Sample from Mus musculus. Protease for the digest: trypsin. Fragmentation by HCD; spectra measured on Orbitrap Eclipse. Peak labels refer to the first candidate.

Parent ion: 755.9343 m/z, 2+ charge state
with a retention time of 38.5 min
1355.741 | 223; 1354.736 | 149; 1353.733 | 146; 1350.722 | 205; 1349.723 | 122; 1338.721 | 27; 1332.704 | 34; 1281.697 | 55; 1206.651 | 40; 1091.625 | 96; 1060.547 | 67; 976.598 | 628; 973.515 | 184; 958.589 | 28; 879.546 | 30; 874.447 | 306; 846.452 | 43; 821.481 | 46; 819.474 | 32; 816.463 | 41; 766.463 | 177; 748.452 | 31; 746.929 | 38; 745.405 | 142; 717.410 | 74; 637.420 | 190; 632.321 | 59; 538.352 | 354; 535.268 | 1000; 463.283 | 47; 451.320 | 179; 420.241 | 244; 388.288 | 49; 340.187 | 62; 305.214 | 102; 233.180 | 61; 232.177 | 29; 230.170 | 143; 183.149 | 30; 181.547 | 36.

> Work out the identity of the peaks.
intact tag (305.214) | internal PIE (340.187) | b1 (420.241) | y1 (451.320) | b2 (535.268) | y2 (538.352) | b3 (632.321) | y3 (637.420) | a4 (717.410) | b4 (745.405) | prec-18^2+ (746.929) | y4-18 (748.452) | y4 (766.463) | a5 (846.452) | b5 (874.447) | y5 (879.546) | y6-18 (958.589) | b6 (973.515) | y6 (976.598) | b7 (1060.547) | y7 (1091.625)

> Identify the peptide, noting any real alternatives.
[TMTpro]-DDPIEVSK[TMTpro] - firm

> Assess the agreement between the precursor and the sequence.
The mass error is +0.3 ppm, as the calculated m/z is 755.9341.

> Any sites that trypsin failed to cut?
Count: 0.

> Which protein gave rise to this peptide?
Nuclear pore complex protein Nup133 (Nup133, Q8R0G9), residues 1089 to 1096.

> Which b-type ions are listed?
b1, b2, b3, b4, b5, b6 and b7.